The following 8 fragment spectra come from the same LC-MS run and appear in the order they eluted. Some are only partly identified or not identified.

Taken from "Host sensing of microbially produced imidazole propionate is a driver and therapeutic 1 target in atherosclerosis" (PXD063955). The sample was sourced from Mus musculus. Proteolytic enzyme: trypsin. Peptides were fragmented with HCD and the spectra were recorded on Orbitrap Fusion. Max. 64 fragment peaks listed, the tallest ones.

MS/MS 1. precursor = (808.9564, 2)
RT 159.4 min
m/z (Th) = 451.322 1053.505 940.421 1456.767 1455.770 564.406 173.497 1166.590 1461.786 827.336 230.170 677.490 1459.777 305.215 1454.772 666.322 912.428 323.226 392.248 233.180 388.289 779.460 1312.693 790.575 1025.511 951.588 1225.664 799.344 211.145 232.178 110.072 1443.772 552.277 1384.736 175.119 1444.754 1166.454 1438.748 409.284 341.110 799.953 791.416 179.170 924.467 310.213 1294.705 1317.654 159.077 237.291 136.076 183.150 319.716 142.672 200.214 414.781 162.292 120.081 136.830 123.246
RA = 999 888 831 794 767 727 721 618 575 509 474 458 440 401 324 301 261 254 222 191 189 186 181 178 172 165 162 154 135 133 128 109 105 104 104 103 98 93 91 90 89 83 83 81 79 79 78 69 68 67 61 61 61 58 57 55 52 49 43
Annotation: {"y1 +K[TMTpro]": 451.322, "y2 +L": 564.406, "y3 +L": 677.490, "y4 +L": 790.575, "y7 +C[Carbamidomethyl]N[Deamidated]C[Carbamidomethyl]": 1225.664, "b1 +[TMTpro]-S": 392.248, "b2 +C[Carbamidomethyl]": 552.277, "b4 +N[Deamidated]C[Carbamidomethyl]": 827.336, "b5 +L": 940.421, "b6 +L": 1053.505, "b7 +L": 1166.590, "a4": 799.344, "a5": 912.428, "a6": 1025.511, "prec-H2O²⁺": 799.953, "intact tag": 305.215}
Proposed sequence: [TMTpro]-SC[Carbamidomethyl]N[Deamidated]C[Carbamidomethyl]LLLK[TMTpro]
Assignment confidence: 0.95
PTMs: a TMTpro tag on the N-terminus, carbamidomethylation on C2, deamidation on N3, carbamidomethylation on C4 and a TMTpro tag on K8 | Taxon: Mus musculus

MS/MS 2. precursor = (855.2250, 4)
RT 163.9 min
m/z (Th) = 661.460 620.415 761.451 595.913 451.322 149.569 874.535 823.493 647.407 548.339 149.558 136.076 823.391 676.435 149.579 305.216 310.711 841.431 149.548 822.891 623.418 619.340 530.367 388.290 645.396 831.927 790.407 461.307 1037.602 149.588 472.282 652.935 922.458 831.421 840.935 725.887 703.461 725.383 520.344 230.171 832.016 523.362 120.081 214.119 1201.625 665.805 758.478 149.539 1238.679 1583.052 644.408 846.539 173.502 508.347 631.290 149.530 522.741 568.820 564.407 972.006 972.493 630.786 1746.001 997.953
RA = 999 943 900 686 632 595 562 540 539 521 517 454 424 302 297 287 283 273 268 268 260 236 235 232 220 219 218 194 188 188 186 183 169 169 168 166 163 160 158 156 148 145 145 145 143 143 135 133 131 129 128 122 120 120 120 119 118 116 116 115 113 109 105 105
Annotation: {"y1 +K[TMTpro]": 451.322, "y2 +I": 564.407, "y3 +P": 661.460, "y5²⁺ +PK[TMTpro]": 595.913, "y6²⁺ +N": 652.935, "y7²⁺ +T": 703.461, "y9²⁺ +QQ[Deamidated]": 832.016, "b3 +[TMTpro]-SGV": 548.339, "b4 +V": 647.407, "b5 +N": 761.451, "b6 +I": 874.535, "b7 +Y": 1037.602, "y9-NH3²⁺": 823.493, "a3": 520.344, "a6": 846.539, "int. VN": 214.119, "int. PK[TMTpro]": 530.367, "int. NPK[TMTpro]": 644.408, "immonium Y": 136.076, "intact tag": 305.216}
Proposed sequence: [TMTpro]-SGVVNIYNQDSC[Carbamidomethyl]LQQ[Deamidated]TNPK[TMTpro]PIK[TMTpro] as its M+1 isotope
Assignment confidence: 0.30
Runners-up: [TMTpro]-SGVVNIYNQDSC[Carbamidomethyl]LQ[Deamidated]QTNPK[TMTpro]PIK[TMTpro] as its M+1 isotope (0.25); [TMTpro]-SGVVNIYN[Deamidated]QDSC[Carbamidomethyl]LQQTNPK[TMTpro]PIK[TMTpro] as its M+1 isotope (0.15); [TMTpro]-SGVVNIYNQDSC[Carbamidomethyl]LQQTNPK[TMTpro]PIK[TMTpro] as its M+2 isotope (0.15); something else (0.15)
Deamidation and a 13C precursor both add about 1 Da.
Taxon: Mus musculus

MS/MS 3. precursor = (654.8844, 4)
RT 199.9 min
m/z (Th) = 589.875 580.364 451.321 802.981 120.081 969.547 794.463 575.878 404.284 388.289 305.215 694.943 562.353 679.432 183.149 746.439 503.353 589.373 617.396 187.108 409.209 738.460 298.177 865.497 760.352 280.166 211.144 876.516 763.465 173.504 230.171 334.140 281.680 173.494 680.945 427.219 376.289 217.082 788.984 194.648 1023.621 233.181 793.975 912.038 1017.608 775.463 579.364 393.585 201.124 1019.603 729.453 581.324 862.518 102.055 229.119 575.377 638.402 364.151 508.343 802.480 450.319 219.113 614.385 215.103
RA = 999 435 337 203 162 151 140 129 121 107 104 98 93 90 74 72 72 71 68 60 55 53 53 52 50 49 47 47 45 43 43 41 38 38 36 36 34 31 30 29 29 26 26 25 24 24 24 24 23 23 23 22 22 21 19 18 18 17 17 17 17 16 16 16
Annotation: {"y1 +K[TMTpro]": 451.321, "b3 +[TMTpro]-QLA": 617.396, "b4 +E": 746.439, "immonium E": 102.055, "intact tag": 305.215}
Proposed sequence: [TMTpro]-QLAEEK[TMTpro]AAVSDAM[Oxidation]VPK[TMTpro] as its M+1 isotope
Assignment confidence: 0.45
Runners-up: something else (0.55)

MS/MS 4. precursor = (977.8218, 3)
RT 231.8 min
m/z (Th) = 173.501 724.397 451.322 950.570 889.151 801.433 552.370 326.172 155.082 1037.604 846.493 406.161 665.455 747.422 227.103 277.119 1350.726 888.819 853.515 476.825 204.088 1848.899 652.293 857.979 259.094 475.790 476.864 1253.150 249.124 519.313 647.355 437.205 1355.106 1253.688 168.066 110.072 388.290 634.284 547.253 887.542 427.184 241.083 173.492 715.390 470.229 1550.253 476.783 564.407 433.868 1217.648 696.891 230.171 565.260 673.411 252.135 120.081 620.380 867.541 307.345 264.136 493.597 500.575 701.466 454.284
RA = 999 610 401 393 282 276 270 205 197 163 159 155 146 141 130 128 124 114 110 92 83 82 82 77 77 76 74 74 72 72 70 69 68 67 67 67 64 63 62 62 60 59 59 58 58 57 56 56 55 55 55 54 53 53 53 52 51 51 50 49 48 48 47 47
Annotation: {"y1 +K[TMTpro]": 451.322, "y2 +T": 552.370, "y3 +L": 665.455, "y5 +GM": 853.515, "y6 +P": 950.570, "y6²⁺": 475.790, "y7 +S": 1037.604, "y9 +SE": 1253.688, "y10 +P": 1350.726, "y11²⁺ +P": 724.397, "y13²⁺ +PG": 801.433, "y14²⁺ +I": 857.979, "b2 +FE": 277.119, "b3 +E": 406.161, "y11-H2O²⁺": 715.390, "a2": 249.124, "int. PG": 155.082, "int. EP": 227.103, "int. EE-H2O": 241.083, "int. PGP": 252.135, "int. EE": 259.094, "int. PEV": 326.172, "int. PGPPSE": 565.260, "immonium F": 120.081}
Proposed sequence: FEEVEEEPEVIPGPPSESPGMLTK[TMTpro]
Assignment confidence: 0.99
PTMs: a TMTpro tag on K24 | Taxon: Mus musculus

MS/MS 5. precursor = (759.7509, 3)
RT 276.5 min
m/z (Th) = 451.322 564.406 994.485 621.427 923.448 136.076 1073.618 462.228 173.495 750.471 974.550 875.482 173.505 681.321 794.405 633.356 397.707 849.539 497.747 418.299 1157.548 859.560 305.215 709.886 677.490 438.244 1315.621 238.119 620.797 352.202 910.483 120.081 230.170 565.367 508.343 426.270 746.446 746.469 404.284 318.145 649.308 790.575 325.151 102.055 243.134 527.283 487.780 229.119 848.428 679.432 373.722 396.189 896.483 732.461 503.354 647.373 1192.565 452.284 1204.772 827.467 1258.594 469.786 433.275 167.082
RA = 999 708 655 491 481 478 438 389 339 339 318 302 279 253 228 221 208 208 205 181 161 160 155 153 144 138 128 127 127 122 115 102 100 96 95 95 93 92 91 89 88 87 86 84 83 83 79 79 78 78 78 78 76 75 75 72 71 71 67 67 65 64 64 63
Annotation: {"y1 +K[TMTpro]": 451.322, "y2 +L": 564.406, "y3 +G": 621.427, "y4 +Q[Deamidated]": 750.471, "y5 +V": 849.539, "b3 +[TMTpro]-ESC[Carbamidomethyl]": 681.321, "b4 +L": 794.405, "b5 +E": 923.448, "b6 +A": 994.485, "b7 +Y": 1157.548, "b8 +T": 1258.594, "b9 +G": 1315.621, "y4-H2O": 732.461, "int. VQ[Deamidated]": 229.119, "int. LE": 243.134, "immonium E": 102.055, "immonium Y": 136.076, "intact tag": 305.215}
Proposed sequence: [TMTpro]-ESC[Carbamidomethyl]LEAYTGIVQ[Deamidated]GLK[TMTpro]
Assignment confidence: 0.99
PTMs: a TMTpro tag on the N-terminus, carbamidomethylation on C3, deamidation on Q12 and a TMTpro tag on K15 | Taxon: Mus musculus

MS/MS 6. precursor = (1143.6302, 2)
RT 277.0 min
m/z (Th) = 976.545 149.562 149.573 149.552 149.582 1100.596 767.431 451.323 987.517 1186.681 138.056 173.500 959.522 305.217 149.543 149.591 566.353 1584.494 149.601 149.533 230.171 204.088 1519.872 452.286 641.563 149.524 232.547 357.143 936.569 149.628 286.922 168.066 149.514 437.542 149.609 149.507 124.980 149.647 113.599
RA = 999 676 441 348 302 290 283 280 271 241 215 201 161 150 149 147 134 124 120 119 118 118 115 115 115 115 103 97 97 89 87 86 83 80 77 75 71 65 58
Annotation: {"y1 +K[TMTpro]": 451.323, "y2 +D": 566.353, "y6": 976.545, "y8 +PI": 1186.681, "b1 +[TMTpro]-F": 452.286, "b4 +LSN[Deamidated]": 767.431, "b6 +GY": 987.517, "b7 +I": 1100.596, "y6-NH3": 959.522, "intact tag": 305.217}
Proposed sequence: [TMTpro]-FLSN[Deamidated]GYIPIPGQQDK[TMTpro]
Assignment confidence: 0.98
PTMs: a TMTpro tag on the N-terminus, deamidation on N4 and a TMTpro tag on K15 | Taxon: Mus musculus

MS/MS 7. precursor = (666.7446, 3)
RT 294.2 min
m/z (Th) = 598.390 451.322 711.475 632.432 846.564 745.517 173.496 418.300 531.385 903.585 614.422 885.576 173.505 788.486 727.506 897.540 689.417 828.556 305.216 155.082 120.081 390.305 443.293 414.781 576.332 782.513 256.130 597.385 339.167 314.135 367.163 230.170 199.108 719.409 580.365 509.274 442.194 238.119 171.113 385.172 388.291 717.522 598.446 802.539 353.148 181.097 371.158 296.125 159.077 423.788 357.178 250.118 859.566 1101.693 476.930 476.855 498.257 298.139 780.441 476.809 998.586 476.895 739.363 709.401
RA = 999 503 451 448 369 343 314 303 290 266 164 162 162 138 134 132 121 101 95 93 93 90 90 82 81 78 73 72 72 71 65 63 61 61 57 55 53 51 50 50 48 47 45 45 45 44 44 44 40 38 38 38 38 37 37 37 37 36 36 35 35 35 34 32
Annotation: {"y1 +K[TMTpro]": 451.322, "y2 +F": 598.390, "y3 +I": 711.475, "y4 +A": 782.513, "y5 +N[Deamidated]": 897.540, "y6 +T": 998.586, "b1 +[TMTpro]-I": 418.300, "b2 +I": 531.385, "b3 +T": 632.432, "b4 +L": 745.517, "b5 +T": 846.564, "b6 +G": 903.585, "b8 +PT": 1101.693, "b3-H2O": 614.422, "b4-H2O": 727.506, "b5-H2O": 828.556, "b6-H2O": 885.576, "a1": 390.305, "a4": 717.522, "int. GP": 155.082, "int. TG": 159.077, "int. PT-CO": 171.113, "int. PT-H2O": 181.097, "int. PT": 199.108, "int. TGP-H2O": 238.119, "int. TGP": 256.130, "int. PTN[Deamidated]-H2O": 296.125, "int. PTN[Deamidated]": 314.135, "int. TGPT": 357.178, "int. GPTN[Deamidated]": 371.158, "int. PTN[Deamidated]A": 385.172, "int. PTN[Deamidated]AI": 498.257, "immonium F": 120.081, "intact tag": 305.216}
Proposed sequence: [TMTpro]-IITLTGPTN[Deamidated]AIFK[TMTpro]
Assignment confidence: 0.99
PTMs: a TMTpro tag on the N-terminus, deamidation on N9 and a TMTpro tag on K13 | Taxon: Mus musculus

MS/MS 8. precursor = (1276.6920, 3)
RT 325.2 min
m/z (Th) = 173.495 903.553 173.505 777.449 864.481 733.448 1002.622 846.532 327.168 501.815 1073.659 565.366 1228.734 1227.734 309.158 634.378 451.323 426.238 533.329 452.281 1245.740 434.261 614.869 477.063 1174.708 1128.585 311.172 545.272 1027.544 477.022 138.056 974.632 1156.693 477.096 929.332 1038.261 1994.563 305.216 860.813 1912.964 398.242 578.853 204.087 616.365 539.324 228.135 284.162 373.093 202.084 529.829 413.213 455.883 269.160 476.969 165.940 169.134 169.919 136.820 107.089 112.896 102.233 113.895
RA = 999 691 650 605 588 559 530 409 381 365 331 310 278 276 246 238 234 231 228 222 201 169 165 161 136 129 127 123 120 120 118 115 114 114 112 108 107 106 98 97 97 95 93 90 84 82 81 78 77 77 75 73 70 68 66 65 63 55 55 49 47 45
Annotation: {"y1 +K[TMTpro]": 451.323, "y2 +N": 565.366, "y4 +PD": 777.449, "y5 +S": 864.481, "y6 +Y": 1027.544, "y7 +T": 1128.585, "b1 +[TMTpro]-E": 434.261, "b2 +V": 533.329, "b3 +T": 634.378, "b4 +V": 733.448, "b5 +L": 846.532, "b6 +G": 903.553, "b7 +V": 1002.622, "b8 +A": 1073.659, "b9 +T": 1174.708, "b10 +A": 1245.740, "b3-H2O": 616.365, "b9-H2O": 1156.693, "b10-H2O": 1227.734, "a7": 974.632, "int. SN": 202.084, "int. QV": 228.135, "int. PVS": 284.162, "int. PTQ-H2O": 309.158, "int. PTQ": 327.168, "int. PTQV": 426.238, "int. PTQVL": 539.324, "int. PVSNF": 545.272, "intact tag": 305.216, "b10-H2O+i": 1228.734}
Proposed sequence: [TMTpro]-EVTVLGVATAPTQVLSN[Deamidated]GIPVSNFTYSPDNK[TMTpro]
Assignment confidence: 0.70
Runners-up: [TMTpro]-EVTVLGVATAPTQVLSNGIPVSN[Deamidated]FTYSPDNK[TMTpro] (0.10); something else (0.20)